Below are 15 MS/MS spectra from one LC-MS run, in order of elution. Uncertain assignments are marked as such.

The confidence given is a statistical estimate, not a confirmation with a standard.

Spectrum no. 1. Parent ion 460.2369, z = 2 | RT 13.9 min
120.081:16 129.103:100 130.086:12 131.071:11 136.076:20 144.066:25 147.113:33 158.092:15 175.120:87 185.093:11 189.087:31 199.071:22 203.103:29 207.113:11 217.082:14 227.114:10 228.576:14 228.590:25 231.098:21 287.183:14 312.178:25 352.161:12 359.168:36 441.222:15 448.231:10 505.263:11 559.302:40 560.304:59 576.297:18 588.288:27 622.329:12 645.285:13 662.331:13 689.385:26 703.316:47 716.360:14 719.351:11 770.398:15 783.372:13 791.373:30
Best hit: KEDVAMAR
Probability: 0.98
Intensity explained: 16%
Ions assigned: y1 = 175.120, y4 = 448.231, y6 = 662.331, y7 = 791.373, y1-NH3 = 158.092

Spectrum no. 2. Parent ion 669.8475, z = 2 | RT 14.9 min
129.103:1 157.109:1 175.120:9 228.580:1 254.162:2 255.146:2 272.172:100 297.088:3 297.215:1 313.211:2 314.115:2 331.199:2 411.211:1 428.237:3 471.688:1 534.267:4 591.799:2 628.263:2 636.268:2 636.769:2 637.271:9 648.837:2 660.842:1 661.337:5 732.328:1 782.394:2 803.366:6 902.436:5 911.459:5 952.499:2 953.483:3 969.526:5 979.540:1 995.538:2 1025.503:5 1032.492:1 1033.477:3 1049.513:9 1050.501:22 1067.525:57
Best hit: RRDPAGEAVDPR
Probability: 0.99
Intensity explained: 79%
Ions assigned: y1 = 175.120, y2 = 272.172, y9 = 911.459, y11++ = 591.799, b2 = 313.211, b3 = 428.237, b7 = 782.394, b9 = 952.499, b10 = 1067.525, b10++ = 534.267, y1-H2O = 157.109, y2-H2O = 254.162, y2-NH3 = 255.146, b3-NH3 = 411.211, b10-H2O = 1049.513, b10-NH3 = 1050.501, precursor-H2O++ = 660.842, precursor-NH3++ = 661.337

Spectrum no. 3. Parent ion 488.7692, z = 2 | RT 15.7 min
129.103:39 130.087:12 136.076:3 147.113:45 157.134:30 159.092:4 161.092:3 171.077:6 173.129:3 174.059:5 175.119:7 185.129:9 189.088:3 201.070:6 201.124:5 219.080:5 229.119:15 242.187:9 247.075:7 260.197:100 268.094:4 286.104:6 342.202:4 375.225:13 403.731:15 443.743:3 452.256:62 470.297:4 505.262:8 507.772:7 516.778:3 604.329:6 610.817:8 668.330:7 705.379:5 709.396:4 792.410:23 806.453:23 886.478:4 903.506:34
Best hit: ALSTVTQEK
Probability: 0.99
Intensity explained: 32%
Ions assigned: y1 = 147.113, y4 = 505.262, y5 = 604.329, y6 = 705.379, y7 = 792.410, b2 = 185.129, y1-H2O = 129.103, y1-NH3 = 130.087, a2 = 157.134

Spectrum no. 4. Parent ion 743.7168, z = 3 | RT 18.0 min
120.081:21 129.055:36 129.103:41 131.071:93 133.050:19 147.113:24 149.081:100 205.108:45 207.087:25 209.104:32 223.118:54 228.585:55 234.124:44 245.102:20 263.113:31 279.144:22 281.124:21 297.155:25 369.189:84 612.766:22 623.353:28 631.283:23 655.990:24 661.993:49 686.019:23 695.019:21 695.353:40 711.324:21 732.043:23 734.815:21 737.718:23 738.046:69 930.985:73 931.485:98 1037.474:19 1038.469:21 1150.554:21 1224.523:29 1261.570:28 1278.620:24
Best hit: RPDPGRLPPAASEEAHTSNVK
Probability: 0.60
Ions assigned: y1 = 147.113, y18++ = 930.985, b3 = 369.189, y1-H2O = 129.103, precursor-H2O+++ = 737.718, precursor-NH3+++ = 738.046, y18++ isotope = 931.485

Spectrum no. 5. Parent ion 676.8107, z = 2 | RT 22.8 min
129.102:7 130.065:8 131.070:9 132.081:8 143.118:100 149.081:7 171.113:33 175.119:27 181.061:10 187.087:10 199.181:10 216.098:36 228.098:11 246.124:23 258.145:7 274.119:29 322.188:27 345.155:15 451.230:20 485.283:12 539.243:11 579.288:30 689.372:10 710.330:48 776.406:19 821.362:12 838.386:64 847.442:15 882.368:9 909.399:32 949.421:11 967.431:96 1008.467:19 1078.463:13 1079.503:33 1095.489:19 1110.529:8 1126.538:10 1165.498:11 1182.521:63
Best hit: GISQEQMQEFR
Probability: 0.90
Intensity explained: 67%
Ions assigned: y1 = 175.119, y2 = 322.188, y3 = 451.230, y4 = 579.288, y5 = 710.330, y6 = 838.386, y7 = 967.431, y8 = 1095.489, y9 = 1182.521, b2 = 171.113, b3 = 258.145, y6-NH3 = 821.362, y7-H2O = 949.421, y8-NH3 = 1078.463, y8-H2O++ = 539.243, y9-NH3 = 1165.498, a2 = 143.118, internal SQ = 216.098

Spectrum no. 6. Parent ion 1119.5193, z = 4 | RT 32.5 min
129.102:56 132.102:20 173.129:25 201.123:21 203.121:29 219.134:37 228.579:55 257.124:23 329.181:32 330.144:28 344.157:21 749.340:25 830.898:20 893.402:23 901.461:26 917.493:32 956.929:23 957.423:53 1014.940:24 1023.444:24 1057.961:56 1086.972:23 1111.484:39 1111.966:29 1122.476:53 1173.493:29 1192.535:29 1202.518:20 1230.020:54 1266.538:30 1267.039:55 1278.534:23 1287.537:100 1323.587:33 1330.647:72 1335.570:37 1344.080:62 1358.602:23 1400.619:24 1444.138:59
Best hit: MVEEEQKNHLSGEIC[Carbamidomethyl]EMQTEELAGNSETLKEPETVGAQSI
Probability: 0.60
Ions assigned: y1 = 132.102, y2 = 219.134, y9 = 901.461, b16++ = 957.423, b18++ = 1086.972, b21++ = 1266.538, b23++ = 1358.602, b25++ = 1444.138, y2-H2O = 201.123, y3-H2O = 329.181, a2 = 203.121, internal GAQ = 257.124, internal AGNS = 330.144, internal GAQS = 344.157, b21++ isotope = 1267.039

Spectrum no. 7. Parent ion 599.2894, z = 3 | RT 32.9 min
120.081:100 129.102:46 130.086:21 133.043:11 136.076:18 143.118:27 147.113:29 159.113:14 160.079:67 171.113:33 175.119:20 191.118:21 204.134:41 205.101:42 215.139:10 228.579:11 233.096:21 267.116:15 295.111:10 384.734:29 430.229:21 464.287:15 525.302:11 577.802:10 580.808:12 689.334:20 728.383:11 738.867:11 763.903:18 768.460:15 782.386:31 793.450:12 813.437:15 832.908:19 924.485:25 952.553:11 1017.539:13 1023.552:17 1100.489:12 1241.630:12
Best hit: MTSVC[Carbamidomethyl]GHVMTLDFLGK
Probability: 0.99
Intensity explained: 62%
Ions assigned: y1 = 147.113, y2 = 204.134, y3++ = 159.113, y4 = 464.287, y7 = 793.450, y8 = 924.485, y9 = 1023.552, y10++ = 580.808, y12++ = 689.334, y13++ = 738.867, y14++ = 782.386, y15++ = 832.908, b2 = 233.096, y1-H2O = 129.102, y1-NH3 = 130.086, a2 = 205.101, internal LG-CO = 143.118, internal LG = 171.113, internal TL = 215.139, immonium F = 120.081, immonium C(cam) = 133.043

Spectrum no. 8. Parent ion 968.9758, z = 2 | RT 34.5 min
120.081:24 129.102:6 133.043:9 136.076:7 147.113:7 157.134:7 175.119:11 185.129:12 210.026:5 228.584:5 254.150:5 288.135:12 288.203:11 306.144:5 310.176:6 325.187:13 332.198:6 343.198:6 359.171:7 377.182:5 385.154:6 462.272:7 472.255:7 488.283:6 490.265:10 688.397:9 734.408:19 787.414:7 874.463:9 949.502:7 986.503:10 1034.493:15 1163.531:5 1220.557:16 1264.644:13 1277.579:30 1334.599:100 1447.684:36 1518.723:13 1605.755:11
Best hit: LAFSALGGGEC[Carbamidomethyl]GESLAELR
Probability: 0.99
Intensity explained: 74%
Ions assigned: y1 = 175.119, y2 = 288.203, y4 = 488.283, y6 = 688.397, y8 = 874.463, y9 = 1034.493, y10 = 1163.531, y11 = 1220.557, y12 = 1277.579, y13 = 1334.599, y14 = 1447.684, y15 = 1518.723, y16 = 1605.755, b2 = 185.129, b3 = 332.198, b5 = 490.265, b5-H2O = 472.255, a2 = 157.134, a5 = 462.272, internal AFS-H2O = 288.135, internal AFS = 306.144, internal AFSA = 377.182, immonium F = 120.081, immonium C(cam) = 133.043

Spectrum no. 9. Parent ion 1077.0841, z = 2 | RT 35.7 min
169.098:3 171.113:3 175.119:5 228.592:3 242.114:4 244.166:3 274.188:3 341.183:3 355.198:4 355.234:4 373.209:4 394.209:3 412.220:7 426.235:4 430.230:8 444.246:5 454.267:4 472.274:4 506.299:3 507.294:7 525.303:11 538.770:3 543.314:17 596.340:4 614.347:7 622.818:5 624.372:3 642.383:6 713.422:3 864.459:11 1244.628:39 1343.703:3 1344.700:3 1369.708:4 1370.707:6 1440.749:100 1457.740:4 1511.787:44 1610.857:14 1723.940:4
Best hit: AVSTALVAPVPAPDNTVFEVR
Probability: 0.99
Intensity explained: 81%
Ions assigned: y1 = 175.119, y2 = 274.188, y7 = 864.459, y11 = 1244.628, y11++ = 622.818, y12 = 1343.703, y13 = 1440.749, y14 = 1511.787, y15 = 1610.857, y16 = 1723.940, b2 = 171.113, b5 = 430.230, b6 = 543.314, b7 = 642.383, b8 = 713.422, b4-H2O = 341.183, b5-H2O = 412.220, b6-H2O = 525.303, b7-H2O = 624.372, internal AP = 169.098, internal ALVA = 355.234, internal STAL = 373.209, y12 isotope = 1344.700

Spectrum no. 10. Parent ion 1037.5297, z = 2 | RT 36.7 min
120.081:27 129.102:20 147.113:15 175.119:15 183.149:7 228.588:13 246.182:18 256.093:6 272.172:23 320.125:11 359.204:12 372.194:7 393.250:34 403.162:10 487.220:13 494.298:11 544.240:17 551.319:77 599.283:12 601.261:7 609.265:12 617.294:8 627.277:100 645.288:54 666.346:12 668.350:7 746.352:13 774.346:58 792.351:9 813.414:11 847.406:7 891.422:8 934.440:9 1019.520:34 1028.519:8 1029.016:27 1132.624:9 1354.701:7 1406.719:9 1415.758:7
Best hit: RVPNSNPPEYEFLWGLR
Probability: 0.60
Ions assigned: y1 = 175.119, y11 = 1406.719, b6 = 668.350, precursor-H2O++ = 1028.519, precursor-NH3++ = 1029.016, immonium F = 120.081

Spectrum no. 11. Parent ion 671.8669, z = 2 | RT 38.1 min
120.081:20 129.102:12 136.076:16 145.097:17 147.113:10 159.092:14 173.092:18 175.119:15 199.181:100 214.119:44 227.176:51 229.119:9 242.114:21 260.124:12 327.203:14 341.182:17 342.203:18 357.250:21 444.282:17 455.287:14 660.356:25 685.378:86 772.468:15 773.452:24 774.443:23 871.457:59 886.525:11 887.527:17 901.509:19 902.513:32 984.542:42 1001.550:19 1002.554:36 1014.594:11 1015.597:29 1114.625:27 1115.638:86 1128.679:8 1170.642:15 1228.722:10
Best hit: TASVLWPWINR
Probability: 0.99
Intensity explained: 30%
Ions assigned: y1 = 175.119, y5 = 685.378, y6 = 871.457, y7 = 984.542, y9 = 1170.642, b2 = 173.092, b3 = 260.124, b3-H2O = 242.114, b4-H2O = 341.182, a2 = 145.097, immonium W = 159.092
Probable second peptide in the scan: IILDLISESPIK, 2+, precursor 670.91. Ions: y1 = 147.113, b2 = 227.176, y3 = 357.250, y4 = 444.282, b4 = 455.287, y6 = 660.356, y8 = 886.525, y9 = 1001.550

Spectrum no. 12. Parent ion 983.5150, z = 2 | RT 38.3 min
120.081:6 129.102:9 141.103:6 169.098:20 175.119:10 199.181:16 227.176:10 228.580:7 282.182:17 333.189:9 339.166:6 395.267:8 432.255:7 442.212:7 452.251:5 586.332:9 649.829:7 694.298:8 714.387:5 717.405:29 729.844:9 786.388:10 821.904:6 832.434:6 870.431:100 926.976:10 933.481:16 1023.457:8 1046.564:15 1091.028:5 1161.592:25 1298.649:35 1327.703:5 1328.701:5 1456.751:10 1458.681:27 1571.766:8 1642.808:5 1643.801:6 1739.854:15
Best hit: ILPALC[Carbamidomethyl]HDITDWVVGTR
Probability: 0.99
Intensity explained: 85%
Ions assigned: y1 = 175.119, y3 = 333.189, y4 = 432.255, y6 = 717.405, y7 = 832.434, y8 = 933.481, y9 = 1046.564, y10 = 1161.592, y11 = 1298.649, y11++ = 649.829, y12 = 1458.681, y12++ = 729.844, y13 = 1571.766, y13++ = 786.388, y14 = 1642.808, y14++ = 821.904, y15 = 1739.854, y15++ = 870.431, y16++ = 926.976, b2 = 227.176, b4 = 395.267, a2 = 199.181, internal PA-CO = 141.103, internal PA = 169.098, internal LPA = 282.182, internal PALC[Carbamidomethyl] = 442.212, internal PALC[Carbamidomethyl]HD = 694.298, y14 isotope = 1643.801

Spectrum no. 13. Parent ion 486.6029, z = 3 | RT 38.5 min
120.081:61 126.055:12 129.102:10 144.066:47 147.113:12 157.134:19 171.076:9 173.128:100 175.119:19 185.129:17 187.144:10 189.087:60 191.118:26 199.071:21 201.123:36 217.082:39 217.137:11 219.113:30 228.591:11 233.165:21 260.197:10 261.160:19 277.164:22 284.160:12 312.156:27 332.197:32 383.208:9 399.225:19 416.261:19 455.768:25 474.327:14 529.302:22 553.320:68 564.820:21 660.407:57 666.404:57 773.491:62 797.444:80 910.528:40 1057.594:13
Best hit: DTLAFLMIHLQR
Probability: 0.99
Intensity explained: 65%
Ions assigned: y1 = 175.119, y3 = 416.261, y4 = 553.320, y4++ = 277.164, y5 = 666.404, y6 = 797.444, y6++ = 399.225, y7 = 910.528, y7++ = 455.768, y8 = 1057.594, y8++ = 529.302, y9++ = 564.820, b2 = 217.082, b2-H2O = 199.071, b3-H2O = 312.156, a2 = 189.087, internal LA-CO = 157.134, internal LA = 185.129, internal AF-CO = 191.118, internal AF = 219.113, internal FL-CO = 233.165, internal FL = 261.160, internal LAF = 332.197, immonium F = 120.081

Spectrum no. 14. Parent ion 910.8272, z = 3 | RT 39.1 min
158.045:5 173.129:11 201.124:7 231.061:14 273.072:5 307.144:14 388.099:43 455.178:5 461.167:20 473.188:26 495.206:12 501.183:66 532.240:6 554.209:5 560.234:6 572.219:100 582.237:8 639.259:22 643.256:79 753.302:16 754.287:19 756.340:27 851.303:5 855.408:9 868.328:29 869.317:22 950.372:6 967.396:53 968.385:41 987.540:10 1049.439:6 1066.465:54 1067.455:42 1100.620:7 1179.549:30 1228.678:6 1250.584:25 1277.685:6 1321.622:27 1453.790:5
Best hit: TVTELILQHQNPQQLSANLWAAVR
Probability: 0.60
Ions assigned: y9 = 987.540, y10 = 1100.620, y11 = 1228.678, y13 = 1453.790, b2 = 201.124, b11 = 1277.685, a2 = 173.129

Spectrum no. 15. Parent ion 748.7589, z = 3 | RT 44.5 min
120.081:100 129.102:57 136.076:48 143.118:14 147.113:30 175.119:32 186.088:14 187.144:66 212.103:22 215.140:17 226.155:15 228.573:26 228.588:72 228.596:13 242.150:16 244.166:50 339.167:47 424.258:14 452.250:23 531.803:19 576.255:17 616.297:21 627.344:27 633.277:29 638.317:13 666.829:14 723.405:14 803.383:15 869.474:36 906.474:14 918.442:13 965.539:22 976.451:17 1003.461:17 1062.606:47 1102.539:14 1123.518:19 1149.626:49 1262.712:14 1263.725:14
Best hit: TIQANVLEIISPNLFYALPK
Probability: 0.90
Intensity explained: 60%
Ions assigned: y1 = 147.113, y2 = 244.166, y8 = 965.539, y9 = 1062.606, y9++ = 531.803, y10 = 1149.626, y11 = 1262.712, b2 = 215.140, b6 = 627.344, b8 = 869.474, y1-H2O = 129.102, y2-H2O = 226.155, b7-NH3 = 723.405, a2 = 187.144, internal AN = 186.088, internal PN = 212.103, internal IQ = 242.150, immonium F = 120.081, immonium Y = 136.076, y11 isotope = 1263.725

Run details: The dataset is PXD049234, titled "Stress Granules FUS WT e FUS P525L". Sample from Homo sapiens. The study characterises the protein content of stress granules in a neural human cell model carrying wild-type FUS or the ALS-linked FUS P525L mutant. Stress granules induced by arsenite were immunoprecipitated through GFP-tagged G3BP1, with beads-only controls, in triplicate. Protein cleavage by trypsin. The mass spectrometer used was Orbitrap Exploris 480, with HCD as the fragmentation method.